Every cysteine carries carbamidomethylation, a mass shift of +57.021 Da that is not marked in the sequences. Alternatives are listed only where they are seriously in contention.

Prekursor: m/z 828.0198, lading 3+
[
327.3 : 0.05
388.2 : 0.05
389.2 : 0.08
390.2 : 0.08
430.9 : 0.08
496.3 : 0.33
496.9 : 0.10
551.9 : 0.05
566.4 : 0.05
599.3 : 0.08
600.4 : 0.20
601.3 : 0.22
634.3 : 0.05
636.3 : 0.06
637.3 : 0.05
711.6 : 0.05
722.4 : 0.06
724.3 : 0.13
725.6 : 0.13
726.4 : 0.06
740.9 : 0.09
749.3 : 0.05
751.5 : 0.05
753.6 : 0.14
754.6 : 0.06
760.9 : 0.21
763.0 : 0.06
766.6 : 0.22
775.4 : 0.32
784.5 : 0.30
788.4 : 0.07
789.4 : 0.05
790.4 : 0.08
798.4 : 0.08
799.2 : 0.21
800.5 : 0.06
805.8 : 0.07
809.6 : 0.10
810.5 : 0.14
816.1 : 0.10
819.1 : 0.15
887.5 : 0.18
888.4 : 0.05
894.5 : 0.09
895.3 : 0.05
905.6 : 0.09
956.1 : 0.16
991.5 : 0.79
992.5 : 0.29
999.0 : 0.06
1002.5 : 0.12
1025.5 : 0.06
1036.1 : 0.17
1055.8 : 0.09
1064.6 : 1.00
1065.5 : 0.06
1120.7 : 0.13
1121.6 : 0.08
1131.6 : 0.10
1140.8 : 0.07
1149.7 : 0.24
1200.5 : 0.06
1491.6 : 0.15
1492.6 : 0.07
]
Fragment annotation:
327.3 a_4
496.3 y_9 2+
566.4 b_11 2+
724.3 y_6
740.9 y_13 2+
760.9 b_21 3+ or y_21-H2O 3+
784.5 b_22 3+
788.4 b_8
798.4 y_14 2+
799.2 y_22 3+
887.5 b_9
888.4 b_9 13C
894.5 y_8
895.3 y_8 13C
905.6 y_16 2+
956.1 y_17 2+
991.5 y_9
992.5 y_9 13C
1002.5 b_10
1036.1 y_18 2+
1064.6 y_19 2+
1120.7 y_10 or y_20 2+
1131.6 b_11 or b_21-H2O 2+
1149.7 y_21 2+
1491.6 b_14
1492.6 b_14 13C
Sequence: SPGLGCTDVDECAEPGLSHCHAL (confidence 0.99)
Mods: only the fixed ones; Mass error: +0.7 ppm; From protein: Uromodulin (UMOD, P07911)

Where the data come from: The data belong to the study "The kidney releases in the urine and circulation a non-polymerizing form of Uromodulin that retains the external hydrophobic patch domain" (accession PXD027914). Taxon: Homo sapiens. Conditions of this sample: method: Orbitrap Fusion Lumos, chymotrypsin digest, CID. The proteins underwent chymotrypsin digestion. Fragmented by CID. MS2 resolution: low (0.5 m/z tolerance).